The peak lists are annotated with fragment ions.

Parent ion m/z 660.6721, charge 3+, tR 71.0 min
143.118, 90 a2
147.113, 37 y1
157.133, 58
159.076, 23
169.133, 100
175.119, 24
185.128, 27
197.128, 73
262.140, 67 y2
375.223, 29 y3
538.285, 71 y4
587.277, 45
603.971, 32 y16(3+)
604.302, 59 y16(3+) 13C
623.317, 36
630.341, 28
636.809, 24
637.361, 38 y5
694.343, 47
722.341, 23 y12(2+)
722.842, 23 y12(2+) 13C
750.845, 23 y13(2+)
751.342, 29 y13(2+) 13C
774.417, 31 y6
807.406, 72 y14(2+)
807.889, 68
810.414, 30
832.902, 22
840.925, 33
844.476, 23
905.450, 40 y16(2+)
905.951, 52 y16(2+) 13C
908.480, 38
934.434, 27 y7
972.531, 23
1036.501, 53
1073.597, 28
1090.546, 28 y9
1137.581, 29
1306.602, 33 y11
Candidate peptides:
* GIPVLGHSEGVC[Carbamidomethyl]HVYIDK [99%]
Monoisotopic mass: 1978.9935 Da
Mass error: +0.5 ppm
Bonds covered: 13 of 17
Precursor neutral mass: 1978.994 Da
Residues whose order the peaks leave open: G1-I2, P3-V4, S8-E9, G10-V11

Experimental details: Derived from Mytilus edulis. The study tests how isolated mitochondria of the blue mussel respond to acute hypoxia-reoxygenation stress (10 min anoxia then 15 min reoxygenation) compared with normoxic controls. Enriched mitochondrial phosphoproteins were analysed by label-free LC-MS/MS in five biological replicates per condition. The sample: material: digestive gland mitochondria; extract: phosphoprotein enrichment; treatment: hypoxia-reoxygenation (10 min anoxia, 15 min reoxygenation). Protease for the digest: trypsin. Acquired on Q Exactive.